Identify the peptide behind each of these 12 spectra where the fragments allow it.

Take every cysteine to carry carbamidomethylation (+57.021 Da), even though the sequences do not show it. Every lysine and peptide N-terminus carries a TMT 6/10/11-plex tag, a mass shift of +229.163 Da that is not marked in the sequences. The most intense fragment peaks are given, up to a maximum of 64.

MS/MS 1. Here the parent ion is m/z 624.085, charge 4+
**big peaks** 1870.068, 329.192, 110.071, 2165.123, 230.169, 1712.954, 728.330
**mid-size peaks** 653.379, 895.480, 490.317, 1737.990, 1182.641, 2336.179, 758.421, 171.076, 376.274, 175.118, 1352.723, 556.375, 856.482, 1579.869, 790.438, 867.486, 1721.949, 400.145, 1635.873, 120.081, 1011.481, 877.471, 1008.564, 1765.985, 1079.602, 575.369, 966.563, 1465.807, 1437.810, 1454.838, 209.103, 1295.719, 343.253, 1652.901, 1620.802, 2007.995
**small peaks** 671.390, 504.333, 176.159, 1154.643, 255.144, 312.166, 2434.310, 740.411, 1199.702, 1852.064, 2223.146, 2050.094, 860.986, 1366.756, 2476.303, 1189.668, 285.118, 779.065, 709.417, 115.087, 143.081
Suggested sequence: IGRP(+15.99)GFP(+15.99)GRP(+15.99)GIP(+15.99)GLP(+15.99)GNDGPR, 0.40; something unlisted, 0.60
Peak identities:
175.118 → y1 +R
329.192 → y3 +GP
728.330 → y7
1011.481 → y10 +P(+15.99)GL
1620.802 → y16
343.253 → b1 +I
556.375 → b3 +GR
1652.901 → b14
1765.985 → b15 +L
2050.094 → b18 +P(+15.99)GN
2165.123 → b19 +D
255.144 → y2-NH3
312.166 → y3-NH3
709.417 → b5-NH3
856.482 → b6-NH3
1352.723 → b11-NH3
1465.807 → b12-NH3
1635.873 → b14-NH3
1737.990 → a15
285.118 → internal P(+15.99)GN
400.145 → internal P(+15.99)GND
120.081 → immonium F
230.169 → cleaved tag

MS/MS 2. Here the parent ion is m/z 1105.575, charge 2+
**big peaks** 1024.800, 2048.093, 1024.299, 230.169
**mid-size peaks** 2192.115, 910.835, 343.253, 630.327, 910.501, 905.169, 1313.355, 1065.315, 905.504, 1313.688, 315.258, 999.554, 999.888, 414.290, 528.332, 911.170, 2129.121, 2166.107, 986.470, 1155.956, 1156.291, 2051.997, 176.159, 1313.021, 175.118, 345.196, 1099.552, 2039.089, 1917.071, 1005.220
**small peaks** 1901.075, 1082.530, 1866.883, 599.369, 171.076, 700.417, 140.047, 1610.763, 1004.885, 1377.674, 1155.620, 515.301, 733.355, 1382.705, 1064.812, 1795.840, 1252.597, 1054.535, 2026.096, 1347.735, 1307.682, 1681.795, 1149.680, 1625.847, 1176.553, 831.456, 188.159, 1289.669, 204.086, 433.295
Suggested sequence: IANATMSITNVENANASTR as its M+3 isotope, 0.90
Elemental formula: C87[13C]4H156N27[15N]O33S
Monoisotopic mass: 2206.1215 Da
Share of listed intensity explained: 14%
Bond coverage: 9 of 18
Organism: Nematostella vectensis
Peak identities:
175.118 → y1 +R
733.355 → y7
1176.553 → y11
343.253 → b1 +I
414.290 → b2 +A
528.332 → b3 +N
599.369 → b4 +A
700.417 → b5 +T
831.456 → b6 +M
315.258 → a1
230.169 → cleaved tag

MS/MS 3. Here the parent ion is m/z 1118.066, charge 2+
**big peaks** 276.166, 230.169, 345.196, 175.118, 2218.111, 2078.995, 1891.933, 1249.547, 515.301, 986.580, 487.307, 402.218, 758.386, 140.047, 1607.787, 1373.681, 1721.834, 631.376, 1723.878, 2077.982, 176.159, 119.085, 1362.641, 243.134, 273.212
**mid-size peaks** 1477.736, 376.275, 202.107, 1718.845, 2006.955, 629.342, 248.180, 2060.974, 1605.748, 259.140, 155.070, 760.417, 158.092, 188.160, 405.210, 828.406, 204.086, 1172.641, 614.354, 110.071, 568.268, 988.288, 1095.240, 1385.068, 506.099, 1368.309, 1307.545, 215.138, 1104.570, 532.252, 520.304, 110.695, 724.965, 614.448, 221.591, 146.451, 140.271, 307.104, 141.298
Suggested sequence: DGINESW(+31.99)ADLLELIETR, 0.90
Elemental formula: C94[13C]4H156N23[15N]O35
Monoisotopic mass: 2234.1269 Da
Share of listed intensity explained: 53%
Bond coverage: 13 of 16
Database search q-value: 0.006
Organism: Nematostella vectensis
Peak identities:
175.118 → y1 +R
276.166 → y2 +T
405.210 → y3 +E
631.376 → y5 +LI
760.417 → y6 +E
986.580 → y8 +LL
1172.641 → y10 +AD
1477.736 → y12 +SW(+31.99)
345.196 → b1 +D
402.218 → b2 +G
515.301 → b3 +I
629.342 → b4 +N
758.386 → b5 +E
1249.547 → b9
1362.641 → b10 +L
158.092 → y1-NH3
259.140 → y2-NH3
614.354 → y5-NH3
1373.681 → y11-NH3
487.307 → a3
215.138 → internal LE-CO
243.134 → internal LE
230.169 → cleaved tag

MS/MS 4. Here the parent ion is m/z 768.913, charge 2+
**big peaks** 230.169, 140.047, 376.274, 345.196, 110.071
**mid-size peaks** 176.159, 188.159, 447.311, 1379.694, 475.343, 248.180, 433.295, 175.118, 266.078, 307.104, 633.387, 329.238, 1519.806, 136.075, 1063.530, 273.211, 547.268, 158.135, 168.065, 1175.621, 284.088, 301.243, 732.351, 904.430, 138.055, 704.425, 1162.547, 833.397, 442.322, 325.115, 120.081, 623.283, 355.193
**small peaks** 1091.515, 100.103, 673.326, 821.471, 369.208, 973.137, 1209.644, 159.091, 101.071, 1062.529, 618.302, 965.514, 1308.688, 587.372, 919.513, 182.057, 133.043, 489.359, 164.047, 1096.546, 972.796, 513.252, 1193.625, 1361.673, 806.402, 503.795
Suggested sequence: DW(+15.99)ANTAWAK, 0.90
Elemental formula: C65[13C]8H107N15[15N]2O19
Monoisotopic mass: 1535.8138 Da
Share of listed intensity explained: 39%
Bond coverage: 8 of 8
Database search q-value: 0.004
Organism: Nematostella vectensis
Peak identities:
376.274 → y1 +K
447.311 → y2 +A
633.387 → y3 +W
704.425 → y4 +A
919.513 → y6 +NT
345.196 → b1 +D
547.268 → b2 +W(+15.99)
618.302 → b3 +A
732.351 → b4 +N
833.397 → b5 +T
904.430 → b6 +A
159.091 → immonium W
230.169 → cleaved tag

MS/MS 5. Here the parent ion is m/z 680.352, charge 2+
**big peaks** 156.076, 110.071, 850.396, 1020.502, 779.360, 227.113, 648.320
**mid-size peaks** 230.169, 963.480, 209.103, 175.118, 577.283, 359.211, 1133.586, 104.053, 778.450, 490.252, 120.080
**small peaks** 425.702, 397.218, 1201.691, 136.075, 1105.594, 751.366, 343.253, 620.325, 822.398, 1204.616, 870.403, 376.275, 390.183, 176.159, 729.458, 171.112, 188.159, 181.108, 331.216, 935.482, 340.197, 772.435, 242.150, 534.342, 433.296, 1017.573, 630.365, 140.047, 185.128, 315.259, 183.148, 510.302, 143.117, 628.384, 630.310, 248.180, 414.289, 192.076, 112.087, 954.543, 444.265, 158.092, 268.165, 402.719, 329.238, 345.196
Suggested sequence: EMSAMALGLAH, 0.99
Elemental formula: C55[13C]4H99N14[15N]O17S2
Monoisotopic mass: 1358.6889 Da
Share of listed intensity explained: 83%
Bond coverage: 10 of 10
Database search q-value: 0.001
Organism: Nematostella vectensis
Peak identities:
156.076 → y1 +H
227.113 → y2 +A
340.197 → y3 +L
397.218 → y4 +G
510.302 → y5 +L
359.211 → b1 +E
490.252 → b2 +M
577.283 → b3 +S
648.320 → b4 +A
779.360 → b5 +M
850.396 → b6 +A
963.480 → b7 +L
1020.502 → b8 +G
1133.586 → b9 +L
1204.616 → b10 +A
209.103 → y2-H2O
630.310 → b4-H2O
331.216 → a1
620.325 → a4
751.366 → a5
822.398 → a6
935.482 → a7
1105.594 → a9
143.117 → internal LG-CO
171.112 → internal LG
185.128 → internal AL
242.150 → internal ALG
104.053 → immonium M
110.071 → immonium H
230.169 → cleaved tag

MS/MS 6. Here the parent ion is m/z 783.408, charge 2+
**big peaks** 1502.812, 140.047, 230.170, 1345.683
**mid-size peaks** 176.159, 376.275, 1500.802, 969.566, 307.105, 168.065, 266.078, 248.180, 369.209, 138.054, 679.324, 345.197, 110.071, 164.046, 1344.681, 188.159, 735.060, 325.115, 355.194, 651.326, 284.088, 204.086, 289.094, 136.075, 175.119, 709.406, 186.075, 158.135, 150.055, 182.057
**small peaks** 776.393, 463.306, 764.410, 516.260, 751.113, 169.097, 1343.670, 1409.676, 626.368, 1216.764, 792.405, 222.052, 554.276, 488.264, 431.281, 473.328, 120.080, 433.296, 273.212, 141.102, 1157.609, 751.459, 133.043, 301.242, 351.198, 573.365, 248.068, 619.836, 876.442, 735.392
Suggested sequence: DGNYIM(+15.99)YSK as its M+1 isotope, 0.90
Elemental formula: C64[13C]8H111N13[15N]2O21S
Monoisotopic mass: 1563.8009 Da
Share of listed intensity explained: 22%
Bond coverage: 7 of 8
Organism: Nematostella vectensis
Peak identities:
376.275 → y1 +K
463.306 → y2 +S
626.368 → y3 +Y
345.197 → b1 +D
516.260 → b3 +GN
679.324 → b4 +Y
792.405 → b5 +I
709.406 → y4-CH4SO
488.264 → a3
651.326 → a4
764.410 → a5
136.075 → immonium Y
230.170 → cleaved tag

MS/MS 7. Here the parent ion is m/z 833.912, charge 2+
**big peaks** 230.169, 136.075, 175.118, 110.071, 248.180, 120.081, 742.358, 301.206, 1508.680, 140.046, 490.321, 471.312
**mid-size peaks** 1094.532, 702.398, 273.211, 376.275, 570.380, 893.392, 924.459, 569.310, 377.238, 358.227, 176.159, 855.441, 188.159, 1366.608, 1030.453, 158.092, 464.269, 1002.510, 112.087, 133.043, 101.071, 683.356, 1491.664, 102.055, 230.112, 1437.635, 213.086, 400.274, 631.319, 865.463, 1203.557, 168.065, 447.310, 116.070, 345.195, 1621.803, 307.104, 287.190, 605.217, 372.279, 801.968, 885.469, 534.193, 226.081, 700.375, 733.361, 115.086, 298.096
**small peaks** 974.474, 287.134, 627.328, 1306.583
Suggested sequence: AYYDIFICSER as its M+1 isotope, 0.99
Elemental formula: C73[13C]4H113N16[15N]O22S
Monoisotopic mass: 1664.8071 Da
Share of listed intensity explained: 45%
Bond coverage: 7 of 10
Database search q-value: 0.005
Organism: Nematostella vectensis
Peak identities:
175.118 → y1 +R
924.459 → y7
301.206 → b1 +A
464.269 → b2 +Y
627.328 → b3 +Y
742.358 → b4 +D
855.441 → b5 +I
1002.510 → b6 +F
158.092 → y1-NH3
287.134 → y2-NH3
534.193 → y4-NH3
273.211 → a1
102.055 → immonium E
112.087 → immonium R-NH3
120.081 → immonium F
133.043 → immonium C(cam)
136.075 → immonium Y
230.169 → cleaved tag

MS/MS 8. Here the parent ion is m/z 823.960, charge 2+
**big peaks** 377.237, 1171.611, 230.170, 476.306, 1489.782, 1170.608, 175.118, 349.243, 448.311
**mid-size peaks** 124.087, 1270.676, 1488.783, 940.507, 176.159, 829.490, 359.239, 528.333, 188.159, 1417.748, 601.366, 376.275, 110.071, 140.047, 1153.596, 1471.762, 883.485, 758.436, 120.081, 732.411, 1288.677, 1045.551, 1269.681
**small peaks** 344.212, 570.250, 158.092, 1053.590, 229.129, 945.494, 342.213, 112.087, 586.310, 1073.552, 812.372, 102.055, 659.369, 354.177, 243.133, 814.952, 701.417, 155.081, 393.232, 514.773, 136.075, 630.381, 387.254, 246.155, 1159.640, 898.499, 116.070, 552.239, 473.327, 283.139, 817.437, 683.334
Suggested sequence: FVPGAGASEIELAR as its M+1 isotope, 0.99
Elemental formula: C71[13C]4H121N18[15N]O22
Monoisotopic mass: 1644.9038 Da
Share of listed intensity explained: 69%
Bond coverage: 11 of 13
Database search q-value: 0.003
Organism: Nematostella vectensis
Peak identities:
175.118 → y1 +R
246.155 → y2 +A
359.239 → y3 +L
601.366 → y5 +IE
817.437 → y7 +SE
945.494 → y9 +GA
1073.552 → y11 +GA
1170.608 → y12 +P
1269.681 → y13 +V
377.237 → b1 +F
476.306 → b2 +V
630.381 → b4 +PG
701.417 → b5 +A
758.436 → b6 +G
1045.551 → b9 +ASE
158.092 → y1-NH3
229.129 → y2-NH3
342.213 → y3-NH3
898.499 → b8-H2O
349.243 → a1
448.311 → a2
814.952 → p-NH3 2+
155.081 → internal PG
243.133 → internal EI
283.139 → internal PGAG
354.177 → internal PGAGA
102.055 → immonium E
112.087 → immonium R-NH3
120.081 → immonium F
230.170 → cleaved tag
1171.611 → y12 isotope
1270.676 → y13 isotope

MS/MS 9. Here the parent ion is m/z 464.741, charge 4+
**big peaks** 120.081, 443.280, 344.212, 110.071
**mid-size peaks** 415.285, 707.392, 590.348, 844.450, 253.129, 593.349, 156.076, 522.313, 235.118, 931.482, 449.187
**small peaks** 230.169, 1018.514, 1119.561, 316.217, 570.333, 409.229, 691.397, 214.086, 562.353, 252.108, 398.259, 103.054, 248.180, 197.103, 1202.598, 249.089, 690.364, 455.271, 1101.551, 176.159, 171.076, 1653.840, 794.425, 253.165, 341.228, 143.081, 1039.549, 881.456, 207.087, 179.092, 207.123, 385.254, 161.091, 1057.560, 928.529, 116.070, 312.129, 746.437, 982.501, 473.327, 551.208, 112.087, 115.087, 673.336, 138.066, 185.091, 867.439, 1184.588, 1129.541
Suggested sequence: NVFM(+15.99)TSSHNALRPH, 0.99
Elemental formula: C77[13C]4H127N24[15N]O23S
Monoisotopic mass: 1854.9362 Da
Share of listed intensity explained: 86%
Bond coverage: 13 of 13
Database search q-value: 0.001
Organism: Nematostella vectensis
Peak identities:
156.076 → y1 +H
253.129 → y2 +P
409.229 → y3 +R
522.313 → y4 +L
593.349 → y5 +A
707.392 → y6 +N
844.450 → y7 +H
931.482 → y8 +S
1018.514 → y9 +S
1119.561 → y10 +T
344.212 → b1 +N
443.280 → b2 +V
590.348 → b3 +F
138.066 → y1-H2O
235.118 → y2-H2O
690.364 → y6-NH3
1101.551 → y10-H2O
1202.598 → y11-CH4SO
316.217 → a1
415.285 → a2
562.353 → a3
249.089 → internal M(+15.99)T
252.108 → internal HN
312.129 → internal SSH
341.228 → internal ALR
455.271 → internal NALR
110.071 → immonium H
112.087 → immonium R-NH3
120.081 → immonium F
230.169 → cleaved tag

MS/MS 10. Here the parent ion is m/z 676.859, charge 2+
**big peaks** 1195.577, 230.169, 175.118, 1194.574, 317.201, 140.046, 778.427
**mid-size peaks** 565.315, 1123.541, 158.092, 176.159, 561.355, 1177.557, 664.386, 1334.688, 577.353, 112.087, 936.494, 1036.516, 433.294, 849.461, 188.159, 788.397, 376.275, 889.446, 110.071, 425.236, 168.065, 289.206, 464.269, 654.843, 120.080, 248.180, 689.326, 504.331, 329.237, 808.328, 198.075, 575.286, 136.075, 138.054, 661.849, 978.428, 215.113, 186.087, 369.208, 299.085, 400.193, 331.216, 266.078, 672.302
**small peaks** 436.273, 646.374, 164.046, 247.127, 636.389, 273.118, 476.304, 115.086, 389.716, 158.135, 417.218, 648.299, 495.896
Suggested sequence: SFTVNASNAGR, 0.99
Elemental formula: C54[13C]4H94N17[15N]O19
Monoisotopic mass: 1351.7047 Da
Share of listed intensity explained: 46%
Bond coverage: 8 of 10
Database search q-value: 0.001
Organism: Nematostella vectensis
Peak identities:
175.118 → y1 +R
417.218 → y4 +NAG
575.286 → y6 +AS
689.326 → y7 +N
788.397 → y8 +V
889.446 → y9 +T
1036.516 → y10 +F
317.201 → b1 +S
464.269 → b2 +F
565.315 → b3 +T
664.386 → b4 +V
778.427 → b5 +N
849.461 → b6 +A
936.494 → b7 +S
158.092 → y1-NH3
215.113 → y2-NH3
400.193 → y4-NH3
672.302 → y7-NH3
646.374 → b4-H2O
289.206 → a1
436.273 → a2
636.389 → a4
273.118 → internal NAS
112.087 → immonium R-NH3
120.080 → immonium F
230.169 → cleaved tag

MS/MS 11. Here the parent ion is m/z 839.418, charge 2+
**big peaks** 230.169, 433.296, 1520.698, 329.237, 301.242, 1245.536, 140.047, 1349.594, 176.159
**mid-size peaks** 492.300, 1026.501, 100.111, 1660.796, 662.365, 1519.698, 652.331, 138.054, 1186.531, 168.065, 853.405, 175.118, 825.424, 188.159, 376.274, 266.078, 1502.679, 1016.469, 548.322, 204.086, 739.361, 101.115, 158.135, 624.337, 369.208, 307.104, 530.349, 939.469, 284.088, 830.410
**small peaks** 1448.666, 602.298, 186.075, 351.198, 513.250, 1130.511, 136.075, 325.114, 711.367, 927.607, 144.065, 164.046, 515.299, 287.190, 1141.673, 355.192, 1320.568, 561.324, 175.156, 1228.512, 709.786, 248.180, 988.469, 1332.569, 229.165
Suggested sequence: VYCSNYNN(+0.98)GK, 0.99
Elemental formula: C67[13C]8H114N16[15N]2O23S
Monoisotopic mass: 1676.8234 Da
Share of listed intensity explained: 60%
Bond coverage: 9 of 9
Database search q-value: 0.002
Organism: Nematostella vectensis
Peak identities:
376.274 → y1 +K
433.296 → y2 +G
548.322 → y3 +N(+0.98)
662.365 → y4 +N
825.424 → y5 +Y
939.469 → y6 +N
1026.501 → y7 +S
1186.531 → y8 +C
1349.594 → y9 +Y
329.237 → b1 +V
492.300 → b2 +Y
652.331 → b3 +C
739.361 → b4 +S
853.405 → b5 +N
1016.469 → b6 +Y
1130.511 → b7 +N
1245.536 → b8 +N(+0.98)
1332.569 → y9-NH3
1228.512 → b8-NH3
301.242 → a1
624.337 → a3
711.367 → a4
988.469 → a6
830.410 → p-H2O 2+
136.075 → immonium Y
230.169 → cleaved tag

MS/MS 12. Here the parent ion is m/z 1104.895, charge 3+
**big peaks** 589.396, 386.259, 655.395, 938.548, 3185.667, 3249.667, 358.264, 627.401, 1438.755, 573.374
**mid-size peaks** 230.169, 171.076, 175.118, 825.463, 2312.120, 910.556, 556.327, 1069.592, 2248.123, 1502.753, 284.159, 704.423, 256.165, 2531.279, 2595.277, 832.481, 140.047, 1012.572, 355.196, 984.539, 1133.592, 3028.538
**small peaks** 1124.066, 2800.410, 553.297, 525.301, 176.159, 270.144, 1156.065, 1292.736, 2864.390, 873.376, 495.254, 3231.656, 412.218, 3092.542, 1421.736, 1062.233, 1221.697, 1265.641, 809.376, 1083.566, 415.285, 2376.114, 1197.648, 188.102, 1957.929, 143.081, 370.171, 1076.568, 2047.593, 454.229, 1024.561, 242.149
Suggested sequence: GVP(+15.99)GVP(+15.99)GIP(+15.99)GLAGM(+15.99)QGEP(+15.99)GAQGPM(+15.99)GADGKR, 0.30; GVP(+15.99)GVP(+15.99)GIP(+15.99)GLAGM(+15.99)QGEP(+15.99)GAQGP(+15.99)MGADGKR, 0.10; something unlisted, 0.60
Peak identities (best match):
175.118 → y1 +R
589.396 → y3 +GK
704.423 → y4 +D
832.481 → y6 +GA
1076.568 → y8 +PM(+15.99)
1133.592 → y9 +G
1502.753 → y13
386.259 → b2 +GV
556.327 → b4 +P(+15.99)G
655.395 → b5 +V
825.463 → b7 +P(+15.99)G
938.548 → b8 +I
1221.697 → b11 +P(+15.99)GL
1292.736 → b12 +A
1012.572 → y8-CH4SO
1069.592 → y9-CH4SO
1197.648 → y10-CH4SO
1438.755 → y13-CH4SO
358.264 → a2
627.401 → a5
910.556 → a8
1083.566 → p-CH4SO 3+
143.081 → internal P(+15.99)G-CO
171.076 → internal P(+15.99)G
242.149 → internal GLA
270.144 → internal VP(+15.99)G
284.159 → internal P(+15.99)GI
355.196 → internal P(+15.99)GLA
370.171 → internal P(+15.99)GAQ
412.218 → internal P(+15.99)GLAG
415.285 → internal GK
454.229 → internal P(+15.99)GIP(+15.99)G
553.297 → internal P(+15.99)GVP(+15.99)GI
230.169 → cleaved tag

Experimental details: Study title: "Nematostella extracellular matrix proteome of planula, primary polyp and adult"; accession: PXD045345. The sample was sourced from Nematostella vectensis. Enzyme: trypsin. Instrument | Q Exactive.